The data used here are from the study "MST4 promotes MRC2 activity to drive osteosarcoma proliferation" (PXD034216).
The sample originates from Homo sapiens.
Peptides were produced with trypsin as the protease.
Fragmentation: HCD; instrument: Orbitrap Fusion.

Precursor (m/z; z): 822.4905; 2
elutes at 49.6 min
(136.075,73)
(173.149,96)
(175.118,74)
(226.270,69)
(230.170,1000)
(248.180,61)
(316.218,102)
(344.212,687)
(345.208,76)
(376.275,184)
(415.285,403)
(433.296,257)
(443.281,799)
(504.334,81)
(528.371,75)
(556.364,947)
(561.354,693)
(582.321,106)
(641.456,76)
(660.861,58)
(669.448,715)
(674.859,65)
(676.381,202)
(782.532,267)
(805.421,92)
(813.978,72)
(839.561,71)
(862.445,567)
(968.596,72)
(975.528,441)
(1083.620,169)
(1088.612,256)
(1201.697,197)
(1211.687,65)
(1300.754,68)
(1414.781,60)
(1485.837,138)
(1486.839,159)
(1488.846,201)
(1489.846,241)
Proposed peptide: [TMT6plex]-NVLLLGEDGAGK[TMT6plex] [high]
Monoisotopic mass: 1642.9660 Da
Error: +0.3 ppm
Bond coverage: 11 of 11
Protein match: Cytoplasmic dynein 1 light intermediate chain 1 (DYNC1LI1, Q9Y6G9)
Organism: Homo sapiens
Stretches of unproven order: none
Marked peaks: 230.170 cleaved tag, 316.218 a1, 344.212 b1, 376.275 y1, 415.285 a2, 433.296 y2, 443.281 b2, 504.334 y3, 528.371 a3, 556.364 b3, 561.354 y4, 641.456 a4, 669.448 b4, 676.381 y5, 782.532 b5, 805.421 y6, 813.978 precursor-17^2, 839.561 b6, 862.445 y7, 968.596 b7, 975.528 y8, 1083.620 b8, 1088.612 y9, 1201.697 y10, 1211.687 b10, 1300.754 y11